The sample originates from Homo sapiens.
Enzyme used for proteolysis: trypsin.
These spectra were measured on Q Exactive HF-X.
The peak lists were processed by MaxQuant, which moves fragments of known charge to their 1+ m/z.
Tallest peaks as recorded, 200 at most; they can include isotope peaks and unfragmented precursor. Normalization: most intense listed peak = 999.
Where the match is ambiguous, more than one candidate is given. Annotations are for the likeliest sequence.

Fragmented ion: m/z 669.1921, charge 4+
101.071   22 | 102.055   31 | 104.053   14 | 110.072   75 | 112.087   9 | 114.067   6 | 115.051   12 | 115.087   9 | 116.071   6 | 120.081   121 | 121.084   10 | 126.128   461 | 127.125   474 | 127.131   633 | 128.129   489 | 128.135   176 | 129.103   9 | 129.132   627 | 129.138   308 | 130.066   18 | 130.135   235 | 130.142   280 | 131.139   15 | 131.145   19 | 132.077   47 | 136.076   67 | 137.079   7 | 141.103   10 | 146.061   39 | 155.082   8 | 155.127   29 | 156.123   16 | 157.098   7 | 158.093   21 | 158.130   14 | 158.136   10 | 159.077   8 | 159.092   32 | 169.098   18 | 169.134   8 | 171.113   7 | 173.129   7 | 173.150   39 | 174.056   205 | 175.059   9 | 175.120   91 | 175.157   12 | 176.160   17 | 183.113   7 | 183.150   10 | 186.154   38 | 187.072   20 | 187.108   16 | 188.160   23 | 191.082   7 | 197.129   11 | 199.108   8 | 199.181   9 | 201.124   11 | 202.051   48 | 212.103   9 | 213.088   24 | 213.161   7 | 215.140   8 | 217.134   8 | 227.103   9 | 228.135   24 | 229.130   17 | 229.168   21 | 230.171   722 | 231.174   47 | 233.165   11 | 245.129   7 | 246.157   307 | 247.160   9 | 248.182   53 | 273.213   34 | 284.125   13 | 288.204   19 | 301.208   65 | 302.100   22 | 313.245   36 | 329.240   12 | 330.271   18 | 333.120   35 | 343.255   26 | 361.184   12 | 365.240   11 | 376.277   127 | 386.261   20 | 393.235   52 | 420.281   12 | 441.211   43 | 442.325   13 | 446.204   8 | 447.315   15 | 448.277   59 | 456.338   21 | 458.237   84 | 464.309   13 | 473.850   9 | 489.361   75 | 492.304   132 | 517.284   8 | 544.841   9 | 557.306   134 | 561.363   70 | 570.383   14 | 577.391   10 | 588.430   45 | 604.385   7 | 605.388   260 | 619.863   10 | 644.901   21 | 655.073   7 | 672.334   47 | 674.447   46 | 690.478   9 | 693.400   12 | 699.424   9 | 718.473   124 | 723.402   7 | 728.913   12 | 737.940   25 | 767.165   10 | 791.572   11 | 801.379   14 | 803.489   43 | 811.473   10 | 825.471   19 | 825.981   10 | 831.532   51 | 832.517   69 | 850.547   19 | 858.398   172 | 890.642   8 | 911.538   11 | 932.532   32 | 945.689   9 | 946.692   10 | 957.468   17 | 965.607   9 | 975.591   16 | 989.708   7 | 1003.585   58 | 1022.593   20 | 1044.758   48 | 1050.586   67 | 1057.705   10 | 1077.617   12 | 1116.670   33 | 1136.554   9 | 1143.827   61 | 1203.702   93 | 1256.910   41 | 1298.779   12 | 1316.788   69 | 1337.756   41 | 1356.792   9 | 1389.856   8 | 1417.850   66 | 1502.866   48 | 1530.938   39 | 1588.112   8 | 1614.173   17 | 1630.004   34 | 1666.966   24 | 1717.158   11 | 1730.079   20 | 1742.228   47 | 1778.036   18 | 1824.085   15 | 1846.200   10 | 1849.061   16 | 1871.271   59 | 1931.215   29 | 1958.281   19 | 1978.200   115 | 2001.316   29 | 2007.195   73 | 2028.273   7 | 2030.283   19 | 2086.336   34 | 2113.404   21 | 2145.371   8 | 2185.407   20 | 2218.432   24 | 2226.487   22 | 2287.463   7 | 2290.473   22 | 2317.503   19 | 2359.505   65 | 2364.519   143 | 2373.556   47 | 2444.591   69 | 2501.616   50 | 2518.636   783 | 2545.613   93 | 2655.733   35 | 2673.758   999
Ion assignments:
m/z 376.277: y(1)
m/z 489.361: y(2)
m/z 588.430: y(3)
m/z 945.689: y(4)
m/z 1044.758: y(5)
m/z 1143.827: y(6)
m/z 1256.910: y(7)
m/z 1614.173: y(8)
m/z 1742.228: y(9)
m/z 1871.271: y(10)
m/z 2113.404: y(12)
m/z 2226.487: y(13)
m/z 2373.556: y(14)
m/z 301.208: b(1)
m/z 448.277: b(2)
m/z 561.363: b(3)
m/z 674.447: b(4)
m/z 803.489: b(5)
m/z 932.532: b(6)
m/z 1417.850: b(8)
m/z 1530.938: b(9)
m/z 1630.004: b(10)
m/z 2086.336: b(12)
m/z 2185.407: b(13)
m/z 273.213: a(1)
m/z 420.281: a(2)
m/z 1389.856: a(8)
m/z 2673.758: prec
m/z 101.071: imm(Q)
m/z 102.055: imm(E)
m/z 120.081: imm(F)
m/z 230.171: intact tag
m/z 126.128: tag reporter
m/z 127.125: tag reporter
m/z 127.131: tag reporter
m/z 128.129: tag reporter
m/z 128.135: tag reporter
m/z 129.132: tag reporter
m/z 129.138: tag reporter
m/z 130.135: tag reporter
m/z 130.142: tag reporter
m/z 131.139: tag reporter
m/z 131.145: tag reporter
m/z 121.084: imm(F) M+1
m/z 231.174: intact tag M+1
m/z 946.692: y(4) M+1
Proposed peptide: [+229.1629]-AFLIEEQK[+229.1629]IVVK[+229.1629]VLK[+229.1629]
Est. probability: 99%
Other contenders: n/a
PTMs: a TMT 6/10/11-plex tag on the N-terminus, a TMT 6/10/11-plex tag on K8, a TMT 6/10/11-plex tag on K12 and a TMT 6/10/11-plex tag on K15 | Calculated monoisotopic mass: 2672.7380 Da | Precursor mass error: +0.5 ppm | Protein match: Large ribosomal subunit protein eL34 (RPL34, P49207) | Taxon: Homo sapiens | Neutral mass: 2672.739 Da